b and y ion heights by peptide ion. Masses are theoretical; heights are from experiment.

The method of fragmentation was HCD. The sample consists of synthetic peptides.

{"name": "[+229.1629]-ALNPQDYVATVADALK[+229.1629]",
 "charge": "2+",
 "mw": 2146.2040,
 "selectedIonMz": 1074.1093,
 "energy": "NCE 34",
 "peaks": [[301.21, 42, "b1"], [376.28, 40, "y1"], [414.29, 42, "b2"], [489.36, 14, "y2"], [528.33, 100, "b3"], [560.40, 67, "y3"], [625.39, 4, "b4"], [675.42, 13, "y4"], [746.46, 22, "y5"], [753.45, 9, "b5"], [845.53, 9, "y6"], [868.47, 45, "b6"], [946.58, 14, "y7"], [1017.61, 25, "y8"], [1031.54, 12, "b7"], [1116.68, 10, "y9"], [1130.60, 14, "b8"], [1201.64, 9, "b9"], [1279.75, 19, "y10"], [1302.69, 6, "b10"], [1394.77, 7, "y11"], [1401.76, 3, "b11"], [1472.79, 3, "b12"], [1587.82, 6, "b13"], [1619.88, 16, "y13"], [1733.93, 3, "y14"], [1771.94, 2, "b15"]]}

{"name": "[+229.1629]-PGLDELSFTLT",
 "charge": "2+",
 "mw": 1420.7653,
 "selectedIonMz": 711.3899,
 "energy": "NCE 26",
 "peaks": [[233.15, 21, "y2"], [497.33, 9, "b3"], [741.40, 34, "b5"], [854.48, 100, "b6"], [941.51, 90, "b7"], [1088.58, 46, "b8"], [1189.63, 67, "b9"]]}

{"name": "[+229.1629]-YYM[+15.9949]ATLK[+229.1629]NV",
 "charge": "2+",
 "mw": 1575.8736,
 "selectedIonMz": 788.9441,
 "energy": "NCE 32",
 "peaks": [[393.23, 100, "b1"], [556.30, 46, "b2"], [589.39, 33, "y3"], [673.38, 47, "b7++"], [702.47, 23, "y4"], [703.33, 12, "b3"], [730.40, 31, "b8++"], [774.37, 10, "b4"], [803.52, 29, "y5"], [874.56, 33, "y6"], [875.42, 13, "b5"], [988.50, 8, "b6"], [1021.59, 12, "y7"], [1184.65, 17, "y8"]]}

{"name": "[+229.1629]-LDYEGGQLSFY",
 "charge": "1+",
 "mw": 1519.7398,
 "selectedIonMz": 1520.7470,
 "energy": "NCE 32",
 "peaks": [[343.25, 13, "b1"], [458.28, 67, "b2"], [621.34, 24, "b3"], [750.39, 53, "b4"], [807.41, 23, "b5"], [864.43, 36, "b6"], [992.49, 100, "b7"], [1105.57, 50, "b8"], [1192.60, 38, "b9"], [1339.67, 20, "b10"]]}

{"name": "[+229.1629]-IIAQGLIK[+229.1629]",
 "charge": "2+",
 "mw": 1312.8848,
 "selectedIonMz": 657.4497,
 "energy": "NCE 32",
 "peaks": [[343.25, 100, "b1"], [376.28, 68, "y1"], [456.34, 61, "b2"], [489.36, 28, "y2"], [527.38, 45, "b3"], [602.44, 11, "y3"], [655.43, 37, "b4"], [659.47, 50, "y4"], [712.46, 17, "b5"], [787.52, 34, "y5"], [825.54, 31, "b6"], [858.56, 71, "y6"], [938.62, 31, "b7"], [971.65, 77, "y7"]]}

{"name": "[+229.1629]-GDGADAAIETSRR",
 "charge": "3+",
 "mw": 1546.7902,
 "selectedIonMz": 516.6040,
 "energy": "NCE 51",
 "peaks": [[175.12, 76, "y1"], [209.63, 2, "y3++"], [260.15, 6, "y4++"], [287.19, 6, "b1"], [324.67, 1, "y5++"], [331.22, 2, "y2"], [381.22, 3, "y6++"], [402.22, 29, "b2"], [416.74, 2, "y7++"], [418.25, 1, "y3"], [452.25, 6, "y8++"], [459.24, 29, "b3"], [519.30, 4, "y4"], [530.28, 28, "b4"], [631.31, 12, "y12++"], [645.30, 100, "b5"], [648.34, 3, "y5"], [716.34, 21, "b6"], [761.43, 1, "y6"], [787.38, 7, "b7"]]}

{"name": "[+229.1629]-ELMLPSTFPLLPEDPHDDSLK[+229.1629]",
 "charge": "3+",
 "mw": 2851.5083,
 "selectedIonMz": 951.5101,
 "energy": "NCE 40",
 "peaks": [[359.21, 21, "b1"], [376.28, 26, "y1"], [489.36, 11, "y2"], [520.78, 11, "y7++"], [576.39, 27, "y3"], [578.30, 1, "y8++"], [603.34, 81, "b3"], [691.42, 20, "y4"], [716.42, 100, "b4"], [806.45, 28, "y5"], [813.47, 2, "b5"], [900.51, 10, "b6"], [943.50, 8, "y6"], [1001.55, 15, "b7"], [1040.56, 30, "y7"], [1148.62, 10, "b8"], [1155.58, 3, "y8"], [1284.63, 1, "y9"], [1358.76, 1, "b10"], [1381.68, 5, "y10"]]}

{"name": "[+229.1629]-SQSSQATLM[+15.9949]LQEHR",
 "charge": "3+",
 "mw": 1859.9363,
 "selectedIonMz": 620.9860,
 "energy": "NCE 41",
 "peaks": [[175.12, 79, "y1"], [312.18, 84, "y2"], [317.20, 24, "b1"], [341.69, 3, "y5++"], [415.20, 5, "y6++"], [441.22, 25, "y3"], [445.26, 68, "b2"], [471.74, 1, "y7++"], [532.29, 85, "b3"], [569.28, 52, "y4"], [619.32, 90, "b4"], [665.33, 9, "y11++"], [682.36, 67, "y5"], [747.38, 100, "b5"], [818.42, 53, "b6"], [829.40, 16, "y6"], [919.47, 34, "b7"], [942.48, 8, "y7"], [1032.55, 11, "b8"], [1043.53, 5, "y8"], [1114.57, 2, "y9"], [1179.59, 2, "b9"]]}

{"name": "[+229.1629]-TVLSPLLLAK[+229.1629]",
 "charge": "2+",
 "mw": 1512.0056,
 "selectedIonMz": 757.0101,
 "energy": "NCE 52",
 "peaks": [[331.22, 100, "b1"], [376.28, 18, "y1"], [430.29, 60, "b2"], [447.31, 16, "y2"], [543.37, 26, "b3"], [560.40, 6, "y3"], [630.40, 18, "b4"], [673.48, 3, "y4"], [727.46, 1, "b5"], [840.54, 3, "b6"]]}